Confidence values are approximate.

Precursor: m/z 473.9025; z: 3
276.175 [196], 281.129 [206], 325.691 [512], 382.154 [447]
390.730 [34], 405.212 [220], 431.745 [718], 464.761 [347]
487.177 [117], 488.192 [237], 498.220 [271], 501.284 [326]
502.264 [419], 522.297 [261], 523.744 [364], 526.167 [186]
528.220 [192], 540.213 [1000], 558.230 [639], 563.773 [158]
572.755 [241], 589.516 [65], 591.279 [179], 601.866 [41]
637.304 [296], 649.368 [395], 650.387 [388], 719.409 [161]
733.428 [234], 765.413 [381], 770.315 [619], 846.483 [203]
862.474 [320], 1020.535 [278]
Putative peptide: HDFSAPDFKEVK
Conf.: 90%
Chemical formula: C65H94N16O20
Share of listed intensity explained: 59%
From protein: Uncharacterized protein (CHLRE_01g007850v5, A8JCW1)
Residues: 127-138
Neutral mass: 1418.686 Da
Annotated peaks: {"b5-H2O": 540.213, "y7++": 431.745, "b5": 558.230, "b7": 770.315, "y5++": 325.691, "b3-H2O": 382.154, "y9-NH3++": 502.264, "y5": 650.387, "y6": 765.413, "y7": 862.474, "b11++": 637.304, "y9": 1020.535, "int. FKE": 405.212}

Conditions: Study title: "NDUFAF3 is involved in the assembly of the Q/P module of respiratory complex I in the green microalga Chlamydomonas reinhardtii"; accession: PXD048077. Derived from Chlamydomonas reinhardtii. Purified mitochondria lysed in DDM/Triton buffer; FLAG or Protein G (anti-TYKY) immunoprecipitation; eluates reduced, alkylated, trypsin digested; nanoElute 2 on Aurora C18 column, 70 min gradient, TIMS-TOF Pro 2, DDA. Recorded for this sample: material: purified mitochondria; extract: immunoprecipitation eluate. Cleavage enzyme: trypsin. Data were collected on Q Exactive.